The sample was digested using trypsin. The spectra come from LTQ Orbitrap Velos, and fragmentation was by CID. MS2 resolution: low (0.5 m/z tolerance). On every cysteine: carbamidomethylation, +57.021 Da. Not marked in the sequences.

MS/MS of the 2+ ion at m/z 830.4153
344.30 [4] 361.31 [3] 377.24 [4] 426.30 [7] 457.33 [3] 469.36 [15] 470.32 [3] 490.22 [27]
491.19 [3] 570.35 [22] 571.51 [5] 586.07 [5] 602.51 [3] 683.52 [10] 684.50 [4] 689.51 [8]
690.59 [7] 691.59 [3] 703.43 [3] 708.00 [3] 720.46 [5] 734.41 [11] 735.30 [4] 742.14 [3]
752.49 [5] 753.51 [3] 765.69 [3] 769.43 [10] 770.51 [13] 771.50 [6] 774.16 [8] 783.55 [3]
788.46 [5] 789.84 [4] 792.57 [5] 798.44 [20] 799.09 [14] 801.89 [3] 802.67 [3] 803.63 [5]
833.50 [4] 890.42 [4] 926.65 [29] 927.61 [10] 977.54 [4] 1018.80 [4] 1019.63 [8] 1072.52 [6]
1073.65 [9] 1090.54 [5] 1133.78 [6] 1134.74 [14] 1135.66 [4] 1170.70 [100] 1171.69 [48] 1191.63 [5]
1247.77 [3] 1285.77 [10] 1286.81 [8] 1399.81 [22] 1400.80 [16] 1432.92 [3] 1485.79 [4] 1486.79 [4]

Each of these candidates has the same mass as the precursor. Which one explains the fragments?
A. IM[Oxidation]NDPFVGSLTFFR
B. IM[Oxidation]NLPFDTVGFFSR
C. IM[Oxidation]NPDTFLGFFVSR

IM[Oxidation]NDPFVGSLTFFR, candidate A. For the b and y ions, the match counts are 19 for A, 4 for B and 6 for C.

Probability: 99%
Peak labels:
| m/z | ion |
|---|---|
| 1170.70 | y_10 |
| 1171.69 | y_10 M+1 |
| 926.65 | y_8 |
| 490.22 | b_4 |
| 1399.81 | y_12 |
| 570.35 | y_4 or b_5-NH3 |
| 1400.80 | y_12 M+1 |
| 469.36 | y_3 |
| 770.51 | y_6 |
| 734.41 | b_6 |
| 683.52 | y_5 |
| 1285.77 | y_11 |
| 927.61 | y_8 M+1 |
| 1073.65 | y_9 |
| 1286.81 | y_11 M+1 |
| 771.50 | y_6 M+1 |
| 1072.52 | b_10-H2O |
| 586.07 | y_10(2+) |
| 1090.54 | b_10 |
| 1191.63 | b_11 |
| 752.49 | y_6-H2O |
| 684.50 | y_5 M+1 |
| 890.42 | b_8 |
| 1486.79 | b_13 M+1 |
| 977.54 | b_9 |
| 1485.79 | b_13 |
| 735.30 | b_6 M+1 |
| 833.50 | b_7 |
| 491.19 | b_4 M+1 |
| 470.32 | y_3 M+1 |